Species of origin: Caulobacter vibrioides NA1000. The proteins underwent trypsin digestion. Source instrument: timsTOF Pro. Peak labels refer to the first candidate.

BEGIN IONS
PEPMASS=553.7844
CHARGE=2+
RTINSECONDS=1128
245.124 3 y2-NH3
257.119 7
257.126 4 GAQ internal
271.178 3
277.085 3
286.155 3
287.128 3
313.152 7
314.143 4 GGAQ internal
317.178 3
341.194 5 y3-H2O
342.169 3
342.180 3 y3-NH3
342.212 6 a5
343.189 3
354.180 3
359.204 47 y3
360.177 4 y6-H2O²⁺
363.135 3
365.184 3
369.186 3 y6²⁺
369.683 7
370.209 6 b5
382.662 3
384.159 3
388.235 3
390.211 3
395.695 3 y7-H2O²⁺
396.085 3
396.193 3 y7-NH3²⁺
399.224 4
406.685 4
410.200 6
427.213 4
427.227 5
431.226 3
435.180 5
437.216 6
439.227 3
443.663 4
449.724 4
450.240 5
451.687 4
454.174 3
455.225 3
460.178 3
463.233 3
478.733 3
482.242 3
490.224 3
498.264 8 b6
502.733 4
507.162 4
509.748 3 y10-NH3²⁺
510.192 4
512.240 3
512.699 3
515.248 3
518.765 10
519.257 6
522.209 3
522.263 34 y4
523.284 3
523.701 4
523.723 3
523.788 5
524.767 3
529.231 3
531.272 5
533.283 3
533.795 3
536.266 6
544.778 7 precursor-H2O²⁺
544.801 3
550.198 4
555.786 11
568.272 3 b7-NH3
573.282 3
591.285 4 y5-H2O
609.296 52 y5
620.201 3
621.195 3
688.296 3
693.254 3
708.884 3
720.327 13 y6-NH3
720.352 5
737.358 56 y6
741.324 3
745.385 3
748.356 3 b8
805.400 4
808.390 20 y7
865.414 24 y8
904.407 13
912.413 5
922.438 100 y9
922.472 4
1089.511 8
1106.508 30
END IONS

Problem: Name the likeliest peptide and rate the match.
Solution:
#1 ALGGAQSYPSR (very high)

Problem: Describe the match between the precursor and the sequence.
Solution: Since the calculated m/z is 553.7831, the error works out to +2.4 ppm.

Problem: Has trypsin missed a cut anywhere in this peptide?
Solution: It has none.

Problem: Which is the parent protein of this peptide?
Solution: Pyruvate dehydrogenase E1 component (CCNA_01263, A0A0H3C7Q0), residues 104 to 114.